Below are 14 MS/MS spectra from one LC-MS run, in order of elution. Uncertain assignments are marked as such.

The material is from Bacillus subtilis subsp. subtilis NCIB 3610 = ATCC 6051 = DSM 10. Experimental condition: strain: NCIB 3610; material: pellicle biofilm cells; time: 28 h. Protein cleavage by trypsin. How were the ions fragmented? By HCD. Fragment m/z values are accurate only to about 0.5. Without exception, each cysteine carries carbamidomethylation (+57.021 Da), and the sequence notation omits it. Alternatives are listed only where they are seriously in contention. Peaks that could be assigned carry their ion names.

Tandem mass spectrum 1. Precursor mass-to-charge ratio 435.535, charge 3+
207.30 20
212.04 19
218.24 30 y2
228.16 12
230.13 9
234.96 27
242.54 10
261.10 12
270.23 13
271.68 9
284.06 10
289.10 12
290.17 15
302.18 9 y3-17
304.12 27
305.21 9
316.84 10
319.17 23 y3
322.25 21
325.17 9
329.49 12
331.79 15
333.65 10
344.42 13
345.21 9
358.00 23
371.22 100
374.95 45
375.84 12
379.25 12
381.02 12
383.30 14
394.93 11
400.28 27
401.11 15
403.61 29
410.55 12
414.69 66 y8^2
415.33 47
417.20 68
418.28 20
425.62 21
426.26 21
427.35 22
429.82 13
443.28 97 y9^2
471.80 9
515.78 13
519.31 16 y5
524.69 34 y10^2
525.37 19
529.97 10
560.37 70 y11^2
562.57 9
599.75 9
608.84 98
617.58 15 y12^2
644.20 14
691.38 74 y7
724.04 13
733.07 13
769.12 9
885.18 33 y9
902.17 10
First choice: ANAYGHGDAETAK (confident, 99%)
Chemical formula: C54H81N17O21 | Bonds covered: 9 of 12 | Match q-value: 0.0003

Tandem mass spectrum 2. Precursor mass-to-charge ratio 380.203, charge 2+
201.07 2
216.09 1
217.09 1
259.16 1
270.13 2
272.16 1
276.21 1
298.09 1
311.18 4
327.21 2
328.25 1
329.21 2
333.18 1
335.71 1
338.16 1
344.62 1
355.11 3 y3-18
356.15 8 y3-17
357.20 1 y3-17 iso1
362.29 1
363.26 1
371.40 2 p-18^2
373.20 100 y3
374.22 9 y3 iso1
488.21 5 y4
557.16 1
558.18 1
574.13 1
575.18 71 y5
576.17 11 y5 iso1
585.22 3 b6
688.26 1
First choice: AISDPTR (tentative, 50%) / ALSDPTR (tentative, 50%)
Leucine and isoleucine cannot be told apart here.

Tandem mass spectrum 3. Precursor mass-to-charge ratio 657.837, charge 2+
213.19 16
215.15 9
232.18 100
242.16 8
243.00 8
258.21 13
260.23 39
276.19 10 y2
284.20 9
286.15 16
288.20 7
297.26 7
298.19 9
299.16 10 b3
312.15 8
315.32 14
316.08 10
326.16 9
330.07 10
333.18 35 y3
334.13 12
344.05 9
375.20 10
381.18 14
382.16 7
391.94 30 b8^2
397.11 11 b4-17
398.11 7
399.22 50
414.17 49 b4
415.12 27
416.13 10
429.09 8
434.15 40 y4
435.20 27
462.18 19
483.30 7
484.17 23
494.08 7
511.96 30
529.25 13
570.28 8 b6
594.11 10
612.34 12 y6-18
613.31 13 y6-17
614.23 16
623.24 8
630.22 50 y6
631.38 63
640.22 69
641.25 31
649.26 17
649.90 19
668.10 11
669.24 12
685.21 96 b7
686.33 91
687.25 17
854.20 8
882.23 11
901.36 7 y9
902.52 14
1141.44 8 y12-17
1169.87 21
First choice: RAADGVDPVTGEK (confident, 99%)
Chemical formula: C54H91N17O21 | Bonds covered: 8 of 12 | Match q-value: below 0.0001

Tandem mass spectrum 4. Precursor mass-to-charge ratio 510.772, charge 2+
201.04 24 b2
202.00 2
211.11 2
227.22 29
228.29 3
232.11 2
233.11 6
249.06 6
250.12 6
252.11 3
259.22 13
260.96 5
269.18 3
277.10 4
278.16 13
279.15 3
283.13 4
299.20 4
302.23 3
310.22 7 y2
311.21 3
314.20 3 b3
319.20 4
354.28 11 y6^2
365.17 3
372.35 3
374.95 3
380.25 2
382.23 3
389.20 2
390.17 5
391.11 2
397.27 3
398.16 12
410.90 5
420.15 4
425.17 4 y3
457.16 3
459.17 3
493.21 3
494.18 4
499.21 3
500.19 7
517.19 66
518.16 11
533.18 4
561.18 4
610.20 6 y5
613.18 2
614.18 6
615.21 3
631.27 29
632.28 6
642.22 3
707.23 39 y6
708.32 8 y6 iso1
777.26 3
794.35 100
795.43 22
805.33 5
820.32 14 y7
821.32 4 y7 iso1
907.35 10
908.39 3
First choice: TVLPGQDYK (fairly confident, 90%)
Chemical formula: C46H73N11O15 | Bonds covered: 5 of 8 | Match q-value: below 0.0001

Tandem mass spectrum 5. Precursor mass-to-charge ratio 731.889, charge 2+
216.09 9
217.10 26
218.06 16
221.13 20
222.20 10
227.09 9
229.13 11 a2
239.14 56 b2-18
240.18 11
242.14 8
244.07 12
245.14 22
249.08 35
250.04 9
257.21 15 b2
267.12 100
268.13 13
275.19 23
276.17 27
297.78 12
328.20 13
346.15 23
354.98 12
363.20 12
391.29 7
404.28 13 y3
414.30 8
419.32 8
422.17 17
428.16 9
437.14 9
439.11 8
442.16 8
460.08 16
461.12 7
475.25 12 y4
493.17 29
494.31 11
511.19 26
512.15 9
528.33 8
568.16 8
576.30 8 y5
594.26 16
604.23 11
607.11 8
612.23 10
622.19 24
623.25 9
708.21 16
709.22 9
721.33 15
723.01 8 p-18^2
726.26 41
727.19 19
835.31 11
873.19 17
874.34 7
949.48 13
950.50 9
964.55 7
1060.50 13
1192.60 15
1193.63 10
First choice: KKTDWEVTAWAK (fairly confident, 90%)
Chemical formula: C68H103N17O19 | Bonds covered: 4 of 11 | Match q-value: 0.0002

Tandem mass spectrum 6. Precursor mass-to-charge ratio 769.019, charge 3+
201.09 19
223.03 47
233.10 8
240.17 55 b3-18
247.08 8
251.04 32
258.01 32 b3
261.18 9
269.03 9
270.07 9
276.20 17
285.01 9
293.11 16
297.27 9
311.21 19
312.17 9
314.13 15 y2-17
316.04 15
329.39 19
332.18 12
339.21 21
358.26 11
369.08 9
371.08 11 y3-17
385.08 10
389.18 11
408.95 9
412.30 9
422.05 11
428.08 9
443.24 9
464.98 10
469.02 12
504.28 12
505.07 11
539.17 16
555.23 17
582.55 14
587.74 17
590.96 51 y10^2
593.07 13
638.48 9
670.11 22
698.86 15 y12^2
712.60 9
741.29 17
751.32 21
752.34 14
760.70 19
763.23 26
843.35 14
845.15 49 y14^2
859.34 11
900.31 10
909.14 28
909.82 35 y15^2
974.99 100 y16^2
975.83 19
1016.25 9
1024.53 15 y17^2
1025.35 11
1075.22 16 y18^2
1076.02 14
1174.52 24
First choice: GVTVMEYETDYSEAVNEGRR (fairly confident, 90%)
Chemical formula: C96H149N27O37S | Bonds covered: 7 of 19 | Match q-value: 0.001

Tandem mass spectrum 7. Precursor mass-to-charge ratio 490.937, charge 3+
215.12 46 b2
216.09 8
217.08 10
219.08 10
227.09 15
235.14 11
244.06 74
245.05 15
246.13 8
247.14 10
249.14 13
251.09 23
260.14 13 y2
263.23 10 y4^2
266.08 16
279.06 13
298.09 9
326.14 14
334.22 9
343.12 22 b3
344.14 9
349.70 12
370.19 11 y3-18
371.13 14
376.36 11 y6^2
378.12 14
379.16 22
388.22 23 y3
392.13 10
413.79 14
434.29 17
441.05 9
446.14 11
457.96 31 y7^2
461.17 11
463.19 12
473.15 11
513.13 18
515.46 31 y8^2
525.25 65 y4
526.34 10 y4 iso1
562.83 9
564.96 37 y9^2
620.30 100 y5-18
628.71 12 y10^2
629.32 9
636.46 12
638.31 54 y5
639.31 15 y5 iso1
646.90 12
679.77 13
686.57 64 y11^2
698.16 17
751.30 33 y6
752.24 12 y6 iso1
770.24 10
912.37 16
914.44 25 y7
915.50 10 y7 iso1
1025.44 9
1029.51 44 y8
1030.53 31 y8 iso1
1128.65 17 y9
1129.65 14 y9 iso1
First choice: VDQVDYLLHQLK (confident, 99%)
Chemical formula: C67H107N17O20 | Bonds covered: 10 of 11 | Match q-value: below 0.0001

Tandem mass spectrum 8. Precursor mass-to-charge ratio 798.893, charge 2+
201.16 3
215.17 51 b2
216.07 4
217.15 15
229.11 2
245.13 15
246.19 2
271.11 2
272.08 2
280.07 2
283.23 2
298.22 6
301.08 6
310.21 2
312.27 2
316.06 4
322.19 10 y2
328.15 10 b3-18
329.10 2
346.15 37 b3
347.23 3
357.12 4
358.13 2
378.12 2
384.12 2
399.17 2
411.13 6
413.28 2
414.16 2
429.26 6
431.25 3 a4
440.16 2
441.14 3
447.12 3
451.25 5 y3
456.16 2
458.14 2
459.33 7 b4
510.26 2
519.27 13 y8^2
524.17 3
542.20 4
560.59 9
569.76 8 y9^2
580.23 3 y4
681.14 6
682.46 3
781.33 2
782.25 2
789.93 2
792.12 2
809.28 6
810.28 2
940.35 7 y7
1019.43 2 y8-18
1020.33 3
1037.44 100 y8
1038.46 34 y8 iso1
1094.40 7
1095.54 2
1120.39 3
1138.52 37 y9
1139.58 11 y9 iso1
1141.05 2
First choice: TIMLTPMQTEEFR (confident, 99%)
Chemical formula: C69H113N17O22S2 | Bonds covered: 8 of 12 | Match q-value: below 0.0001

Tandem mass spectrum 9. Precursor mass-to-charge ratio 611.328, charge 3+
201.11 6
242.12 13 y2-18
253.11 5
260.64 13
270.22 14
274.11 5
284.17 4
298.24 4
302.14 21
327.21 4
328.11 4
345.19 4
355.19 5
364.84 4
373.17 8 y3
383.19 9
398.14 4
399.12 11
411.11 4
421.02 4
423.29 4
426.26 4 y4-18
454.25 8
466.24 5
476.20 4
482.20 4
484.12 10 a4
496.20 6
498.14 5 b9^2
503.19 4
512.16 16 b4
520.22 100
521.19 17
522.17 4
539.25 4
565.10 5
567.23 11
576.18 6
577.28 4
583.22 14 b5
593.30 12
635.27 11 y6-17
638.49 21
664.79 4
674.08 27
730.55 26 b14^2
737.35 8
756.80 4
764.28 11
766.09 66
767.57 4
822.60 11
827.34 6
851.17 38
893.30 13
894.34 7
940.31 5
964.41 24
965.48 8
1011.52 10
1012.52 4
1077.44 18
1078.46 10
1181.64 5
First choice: WIPDAPDLSQGAHALLK (fairly confident, 90%)
Chemical formula: C84H130N22O24 | Bonds covered: 4 of 16 | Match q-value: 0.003

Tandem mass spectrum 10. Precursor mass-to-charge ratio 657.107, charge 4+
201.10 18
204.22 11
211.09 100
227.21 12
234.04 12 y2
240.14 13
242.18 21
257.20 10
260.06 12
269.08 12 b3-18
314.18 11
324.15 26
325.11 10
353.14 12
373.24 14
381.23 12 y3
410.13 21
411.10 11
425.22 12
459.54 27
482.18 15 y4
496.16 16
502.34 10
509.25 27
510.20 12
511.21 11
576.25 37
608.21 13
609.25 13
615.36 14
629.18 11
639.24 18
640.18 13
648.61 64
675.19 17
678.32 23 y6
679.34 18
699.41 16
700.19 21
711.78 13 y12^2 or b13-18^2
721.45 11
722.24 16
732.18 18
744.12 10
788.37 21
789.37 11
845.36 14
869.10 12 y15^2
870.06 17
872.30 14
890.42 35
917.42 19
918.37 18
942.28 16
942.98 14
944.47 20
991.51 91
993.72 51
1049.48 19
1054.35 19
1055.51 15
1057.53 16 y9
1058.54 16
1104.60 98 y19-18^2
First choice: AQSLLQTFSLDHVKHELPVTFSK (fairly confident, 90%)
Chemical formula: C120H189N31O35 | Bonds covered: 6 of 22 | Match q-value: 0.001

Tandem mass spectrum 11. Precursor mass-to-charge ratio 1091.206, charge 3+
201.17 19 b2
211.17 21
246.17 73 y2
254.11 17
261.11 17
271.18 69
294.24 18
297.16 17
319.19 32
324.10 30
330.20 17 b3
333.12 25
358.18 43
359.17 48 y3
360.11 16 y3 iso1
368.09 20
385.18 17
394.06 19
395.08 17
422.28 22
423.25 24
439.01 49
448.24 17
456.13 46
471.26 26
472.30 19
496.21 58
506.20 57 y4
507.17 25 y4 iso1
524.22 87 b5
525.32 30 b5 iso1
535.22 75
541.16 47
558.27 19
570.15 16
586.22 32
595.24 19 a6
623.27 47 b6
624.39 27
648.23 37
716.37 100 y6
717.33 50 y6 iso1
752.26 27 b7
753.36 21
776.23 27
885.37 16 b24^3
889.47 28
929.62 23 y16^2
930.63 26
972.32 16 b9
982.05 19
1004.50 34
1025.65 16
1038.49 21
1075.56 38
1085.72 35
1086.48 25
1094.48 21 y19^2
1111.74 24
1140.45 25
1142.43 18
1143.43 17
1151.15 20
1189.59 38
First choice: TVEGHVEGYIAEEPRGEYGFGYDPIFIVK (fairly confident, 90%)
Chemical formula: C152H219N35O46 | Bonds covered: 13 of 28 | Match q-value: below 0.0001

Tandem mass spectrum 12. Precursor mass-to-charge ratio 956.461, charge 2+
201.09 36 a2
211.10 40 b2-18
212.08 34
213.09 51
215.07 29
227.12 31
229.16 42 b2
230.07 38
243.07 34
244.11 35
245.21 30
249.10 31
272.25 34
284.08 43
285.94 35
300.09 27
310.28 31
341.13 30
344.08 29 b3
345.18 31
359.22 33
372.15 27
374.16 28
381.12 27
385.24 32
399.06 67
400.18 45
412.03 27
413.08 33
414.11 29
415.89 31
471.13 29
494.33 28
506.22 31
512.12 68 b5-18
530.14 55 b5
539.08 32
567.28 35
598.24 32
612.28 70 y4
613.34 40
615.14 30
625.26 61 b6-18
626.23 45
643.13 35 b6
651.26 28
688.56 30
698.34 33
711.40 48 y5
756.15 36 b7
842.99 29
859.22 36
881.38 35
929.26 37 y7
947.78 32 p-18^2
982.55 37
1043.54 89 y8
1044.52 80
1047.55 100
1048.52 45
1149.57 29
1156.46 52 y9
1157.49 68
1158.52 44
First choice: MPDADLLINAFVYCNR (confident, 99%)
Chemical formula: C84H130N22O25S2 | Bonds covered: 9 of 15 | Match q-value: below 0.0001

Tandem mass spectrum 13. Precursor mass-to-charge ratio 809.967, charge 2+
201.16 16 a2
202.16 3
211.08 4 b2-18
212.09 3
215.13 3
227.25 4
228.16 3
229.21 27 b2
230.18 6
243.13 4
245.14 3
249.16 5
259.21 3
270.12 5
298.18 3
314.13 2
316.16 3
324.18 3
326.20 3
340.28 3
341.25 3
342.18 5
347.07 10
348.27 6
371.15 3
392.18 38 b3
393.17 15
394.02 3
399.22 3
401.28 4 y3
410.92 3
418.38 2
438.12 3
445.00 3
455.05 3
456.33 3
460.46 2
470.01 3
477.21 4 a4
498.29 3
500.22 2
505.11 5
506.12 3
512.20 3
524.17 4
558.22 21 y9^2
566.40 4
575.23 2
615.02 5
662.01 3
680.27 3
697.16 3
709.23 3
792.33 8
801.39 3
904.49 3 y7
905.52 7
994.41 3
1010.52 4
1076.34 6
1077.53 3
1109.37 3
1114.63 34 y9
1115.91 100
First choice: DLYIPLINFELLR (fairly confident, 90%)
Chemical formula: C78H123N17O20 | Bonds covered: 5 of 12 | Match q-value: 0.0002

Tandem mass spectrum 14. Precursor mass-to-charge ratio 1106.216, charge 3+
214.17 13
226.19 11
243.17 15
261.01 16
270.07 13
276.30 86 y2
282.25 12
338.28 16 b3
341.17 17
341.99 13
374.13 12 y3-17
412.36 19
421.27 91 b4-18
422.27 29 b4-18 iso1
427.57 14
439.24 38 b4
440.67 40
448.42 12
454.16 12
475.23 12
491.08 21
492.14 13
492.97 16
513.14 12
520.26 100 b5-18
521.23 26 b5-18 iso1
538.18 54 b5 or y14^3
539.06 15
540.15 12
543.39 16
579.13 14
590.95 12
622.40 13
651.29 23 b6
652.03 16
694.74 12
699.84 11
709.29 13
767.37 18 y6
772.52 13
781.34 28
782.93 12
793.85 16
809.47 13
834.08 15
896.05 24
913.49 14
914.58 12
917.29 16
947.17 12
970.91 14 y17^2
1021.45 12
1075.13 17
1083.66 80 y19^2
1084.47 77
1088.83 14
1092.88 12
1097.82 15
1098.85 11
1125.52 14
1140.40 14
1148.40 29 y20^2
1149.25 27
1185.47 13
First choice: (pyro)-QLLTVLEIEEPELNTIMADVADEYRGDTR (fairly confident, 90%)
Chemical formula: C143H230N36O52S | Bonds covered: 8 of 28 | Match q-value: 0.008